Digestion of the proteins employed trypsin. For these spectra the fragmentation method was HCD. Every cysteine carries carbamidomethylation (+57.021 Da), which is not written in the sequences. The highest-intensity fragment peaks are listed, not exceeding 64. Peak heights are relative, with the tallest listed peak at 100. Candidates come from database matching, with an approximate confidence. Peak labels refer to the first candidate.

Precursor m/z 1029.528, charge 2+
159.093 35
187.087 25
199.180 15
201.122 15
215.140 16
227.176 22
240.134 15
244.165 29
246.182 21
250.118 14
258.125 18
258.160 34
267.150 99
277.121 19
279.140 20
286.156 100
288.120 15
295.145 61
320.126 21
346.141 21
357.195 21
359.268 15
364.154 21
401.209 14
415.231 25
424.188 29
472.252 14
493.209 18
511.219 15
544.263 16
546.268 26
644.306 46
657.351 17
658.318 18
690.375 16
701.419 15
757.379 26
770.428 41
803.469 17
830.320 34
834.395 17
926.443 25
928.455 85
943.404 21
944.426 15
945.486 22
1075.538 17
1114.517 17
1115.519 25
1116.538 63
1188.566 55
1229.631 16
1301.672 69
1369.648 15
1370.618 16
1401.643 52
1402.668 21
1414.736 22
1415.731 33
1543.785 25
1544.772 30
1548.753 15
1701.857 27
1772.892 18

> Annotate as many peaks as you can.
| m/z | ion |
|---|---|
| 246.182 | y2 |
| 359.268 | y3 |
| 701.419 | y6 |
| 945.486 | y8 |
| 1188.566 | y10 |
| 1301.672 | y11 |
| 1414.736 | y12 |
| 1543.785 | y13 |
| 1701.857 | y15 |
| 1772.892 | y16 |
| 286.156 | b2 |
| 357.195 | b3 |
| 644.306 | b6 |
| 757.379 | b7 |
| 928.455 | y8-NH3 |
| 258.160 | a2 |
| 288.120 | int(SAE) |
| 159.093 | imm. W |
| 1415.731 | y12+i |

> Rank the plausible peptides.
VWASAEIINEDEDNIIVK
Assignment confidence: firm
Alternative assignments: none